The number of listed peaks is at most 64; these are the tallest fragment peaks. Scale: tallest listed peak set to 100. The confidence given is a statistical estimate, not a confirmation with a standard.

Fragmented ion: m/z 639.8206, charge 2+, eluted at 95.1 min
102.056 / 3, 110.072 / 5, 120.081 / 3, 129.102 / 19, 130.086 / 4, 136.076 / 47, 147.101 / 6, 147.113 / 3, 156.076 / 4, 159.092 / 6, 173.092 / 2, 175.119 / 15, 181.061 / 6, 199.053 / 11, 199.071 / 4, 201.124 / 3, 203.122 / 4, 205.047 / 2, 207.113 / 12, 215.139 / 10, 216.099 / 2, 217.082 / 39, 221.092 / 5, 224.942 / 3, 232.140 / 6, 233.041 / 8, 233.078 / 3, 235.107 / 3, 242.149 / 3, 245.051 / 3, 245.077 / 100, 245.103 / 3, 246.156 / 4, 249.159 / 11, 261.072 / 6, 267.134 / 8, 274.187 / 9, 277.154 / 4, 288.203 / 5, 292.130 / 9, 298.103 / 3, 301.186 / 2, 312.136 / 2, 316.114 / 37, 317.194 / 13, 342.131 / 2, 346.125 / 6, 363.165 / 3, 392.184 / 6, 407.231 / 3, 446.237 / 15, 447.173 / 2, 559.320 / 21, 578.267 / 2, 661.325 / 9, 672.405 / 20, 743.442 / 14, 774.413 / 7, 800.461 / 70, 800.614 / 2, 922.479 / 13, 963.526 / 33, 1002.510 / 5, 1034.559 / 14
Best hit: DEAYGALIEAAR
Confidence: 99%
Elemental formula: C55H87N15O20; Precursor error: +1.1 ppm; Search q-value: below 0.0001; Protein match: Radial spoke protein 14 (RSP14, A8HNV0); Location: 139-150; Precursor neutral mass: 1277.627 Da; Order taken from the database: D1-E2
Matched peaks:
102.056 / 3 <imm(E)>, 110.072 / 5 <?>, 120.081 / 3 <?>, 129.102 / 19 <?>, 130.086 / 4 <?>, 136.076 / 47 <imm(Y)>, 147.101 / 6 <?>, 147.113 / 3 <?>, 156.076 / 4 <?>, 159.092 / 6 <?>, 173.092 / 2 <?>, 175.119 / 15 <y1>, 181.061 / 6 <?>, 199.053 / 11 <?>, 199.071 / 4 <?>, 201.124 / 3 <?>, 203.122 / 4 <?>, 205.047 / 2 <?>, 207.113 / 12 <int AY-CO>, 215.139 / 10 <?>, 216.099 / 2 <?>, 217.082 / 39 <a2>, 221.092 / 5 <int YG>, 224.942 / 3 <?>, 232.140 / 6 <?>, 233.041 / 8 <?>, 233.078 / 3 <?>, 235.107 / 3 <int AY>, 242.149 / 3 <int GAL>, 245.051 / 3 <?>, 245.077 / 100 <b2>, 245.103 / 3 <?>, 246.156 / 4 <y2>, 249.159 / 11 <?>, 261.072 / 6 <?>, 267.134 / 8 <?>, 274.187 / 9 <?>, 277.154 / 4 <?>, 288.203 / 5 <?>, 292.130 / 9 <int AYG>, 298.103 / 3 <b3-H2O>, 301.186 / 2 <?>, 312.136 / 2 <?>, 316.114 / 37 <b3>, 317.194 / 13 <y3>, 342.131 / 2 <?>, 346.125 / 6 <?>, 363.165 / 3 <int AYGA>, 392.184 / 6 <?>, 407.231 / 3 <?>, 446.237 / 15 <y4>, 447.173 / 2 <?>, 559.320 / 21 <y5>, 578.267 / 2 <?>, 661.325 / 9 <?>, 672.405 / 20 <y6>, 743.442 / 14 <y7>, 774.413 / 7 <?>, 800.461 / 70 <y8>, 800.614 / 2 <?>, 922.479 / 13 <?>, 963.526 / 33 <y9>, 1002.510 / 5 <?>, 1034.559 / 14 <y10>

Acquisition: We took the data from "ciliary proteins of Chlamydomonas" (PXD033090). Sample organism: Chlamydomonas reinhardtii. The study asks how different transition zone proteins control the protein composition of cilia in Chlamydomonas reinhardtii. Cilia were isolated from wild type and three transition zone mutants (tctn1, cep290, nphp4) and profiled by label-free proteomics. The sample: strain: 21gr (CC-1690, mt+); genotype: wild type; material: cilia. The proteins underwent trypsin digestion. Spectra were recorded on Q Exactive HF using HCD fragmentation.